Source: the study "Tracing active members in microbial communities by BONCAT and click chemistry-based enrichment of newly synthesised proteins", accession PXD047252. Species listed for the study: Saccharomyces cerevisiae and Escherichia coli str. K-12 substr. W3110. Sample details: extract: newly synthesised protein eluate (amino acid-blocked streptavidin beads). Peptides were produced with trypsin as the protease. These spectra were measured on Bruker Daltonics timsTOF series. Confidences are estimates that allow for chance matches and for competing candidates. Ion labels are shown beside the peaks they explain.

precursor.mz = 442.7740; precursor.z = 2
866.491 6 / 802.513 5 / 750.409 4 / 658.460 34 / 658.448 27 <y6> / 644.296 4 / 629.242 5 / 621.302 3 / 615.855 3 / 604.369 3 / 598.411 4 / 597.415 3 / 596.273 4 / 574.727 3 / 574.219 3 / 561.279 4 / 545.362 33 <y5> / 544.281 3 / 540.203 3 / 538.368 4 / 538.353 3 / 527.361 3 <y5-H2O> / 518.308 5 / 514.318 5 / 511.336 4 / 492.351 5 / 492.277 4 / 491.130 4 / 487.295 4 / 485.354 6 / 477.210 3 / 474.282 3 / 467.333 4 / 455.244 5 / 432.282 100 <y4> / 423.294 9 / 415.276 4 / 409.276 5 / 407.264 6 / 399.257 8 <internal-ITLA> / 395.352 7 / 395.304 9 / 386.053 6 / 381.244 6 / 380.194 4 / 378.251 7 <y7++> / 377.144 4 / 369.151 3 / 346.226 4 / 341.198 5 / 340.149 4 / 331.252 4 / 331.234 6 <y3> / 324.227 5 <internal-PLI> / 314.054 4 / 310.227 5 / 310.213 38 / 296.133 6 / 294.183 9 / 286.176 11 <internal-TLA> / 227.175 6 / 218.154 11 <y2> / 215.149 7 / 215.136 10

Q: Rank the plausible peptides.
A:
- EPLITLAK (0.99)